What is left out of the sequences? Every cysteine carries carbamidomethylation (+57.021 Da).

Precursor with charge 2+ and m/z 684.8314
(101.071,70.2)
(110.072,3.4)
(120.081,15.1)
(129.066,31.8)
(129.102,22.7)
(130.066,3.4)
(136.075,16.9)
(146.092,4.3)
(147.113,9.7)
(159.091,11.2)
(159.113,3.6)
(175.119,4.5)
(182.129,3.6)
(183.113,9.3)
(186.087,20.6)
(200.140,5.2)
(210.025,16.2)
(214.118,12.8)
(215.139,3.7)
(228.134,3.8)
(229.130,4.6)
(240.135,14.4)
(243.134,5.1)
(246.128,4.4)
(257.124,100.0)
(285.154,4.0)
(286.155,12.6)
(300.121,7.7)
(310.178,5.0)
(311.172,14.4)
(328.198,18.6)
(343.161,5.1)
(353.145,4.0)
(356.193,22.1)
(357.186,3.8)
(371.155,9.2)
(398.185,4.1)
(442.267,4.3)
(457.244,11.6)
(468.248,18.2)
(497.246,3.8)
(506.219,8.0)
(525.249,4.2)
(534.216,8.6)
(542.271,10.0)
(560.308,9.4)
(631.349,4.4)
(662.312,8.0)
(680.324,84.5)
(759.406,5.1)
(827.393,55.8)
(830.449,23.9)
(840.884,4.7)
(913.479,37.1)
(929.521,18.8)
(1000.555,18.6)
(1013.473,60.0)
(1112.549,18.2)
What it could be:
1. AGQVWFPDSAYK (99%)
Modifications: none | Precursor mass error: -2.0 ppm | Intensity explained: 71% | Backbone bonds with an ion: 8 of 11 | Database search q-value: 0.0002 | Observed mass: 1367.648 Da
Assigned peaks: 147.113 -> y1 +K, 310.178 -> y2 +Y, 468.248 -> y4 +SA, 680.324 -> y6 +PD, 827.393 -> y7 +F, 1013.473 -> y8 +W, 1112.549 -> y9 +V, 129.066 -> b2 +AG, 257.124 -> b3 +Q, 356.193 -> b4 +V, 542.271 -> b5 +W, 129.102 -> y1-H2O, 662.312 -> y6-H2O, 525.249 -> b5-NH3, 101.071 -> a2, 229.130 -> a3, 328.198 -> a4, 186.087 -> internal-GQ, 200.140 -> internal-QV-CO, 228.134 -> internal-QV, 285.154 -> internal-GQV, 286.155 -> internal-VW, 300.121 -> internal-PDS, 371.155 -> internal-PDSA, 534.216 -> internal-PDSAY, 120.081 -> imm(F), 136.075 -> imm(Y), 159.091 -> imm(W)

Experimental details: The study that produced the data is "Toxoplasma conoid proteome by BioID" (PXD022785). This one is from Toxoplasma gondii RH. The digestion used trypsin. Spectra were acquired on Q Exactive.